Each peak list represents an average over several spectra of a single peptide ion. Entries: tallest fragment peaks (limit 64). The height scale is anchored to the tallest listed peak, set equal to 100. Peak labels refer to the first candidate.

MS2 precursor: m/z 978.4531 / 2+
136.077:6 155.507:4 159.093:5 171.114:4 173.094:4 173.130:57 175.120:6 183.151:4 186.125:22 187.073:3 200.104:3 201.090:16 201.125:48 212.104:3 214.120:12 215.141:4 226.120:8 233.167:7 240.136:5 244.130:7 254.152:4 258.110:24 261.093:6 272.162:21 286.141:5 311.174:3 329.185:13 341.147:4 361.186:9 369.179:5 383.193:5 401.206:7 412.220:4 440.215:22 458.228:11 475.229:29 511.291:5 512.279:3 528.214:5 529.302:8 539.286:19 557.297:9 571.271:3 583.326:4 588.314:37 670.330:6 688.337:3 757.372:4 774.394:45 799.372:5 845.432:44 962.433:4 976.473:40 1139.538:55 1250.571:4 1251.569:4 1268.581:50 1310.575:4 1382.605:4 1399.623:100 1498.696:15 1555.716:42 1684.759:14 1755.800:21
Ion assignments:
mz,ion
361.186,y3+
475.229,y4+
588.314,y5+
774.394,y6+
845.432,y7+
976.473,y8+
1139.538,y9+
1268.581,y10+
1399.623,y11+
1498.696,y12+
1555.716,y13+
1684.759,y14+
1755.800,y15+
201.125,b2+
272.162,b3+
401.206,b4+
458.228,b5+
557.297,b6+
688.337,b7+
187.073,y2-H2O+
757.372,y6-NH3+
1250.571,y10-H2O+
1382.605,y11-NH3+
254.152,b3-H2O+
383.193,b4-H2O+
440.215,b5-H2O+
539.286,b6-H2O+
670.330,b7-H2O+
799.372,b8-H2O+
962.433,b9-H2O+
173.130,a2+
529.302,a6+
171.114,int VA
173.094,int AE-CO
201.090,int AE
258.110,int AEG
261.093,int ME
286.141,int EGV
136.077,Imm-Y
159.093,Imm-W
1251.569,y10-H2O+ M+1
What it could be:
* TVAEGVMEYMAWLNRDA 99%
PTMs: none
Calculated monoisotopic mass: 1954.8917 Da
Bond coverage: 13 of 16
Residues the ladder does not order: T1-V2, R15-A17

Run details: Organism: Escherichia coli. MS2 fragmentation method: HCD.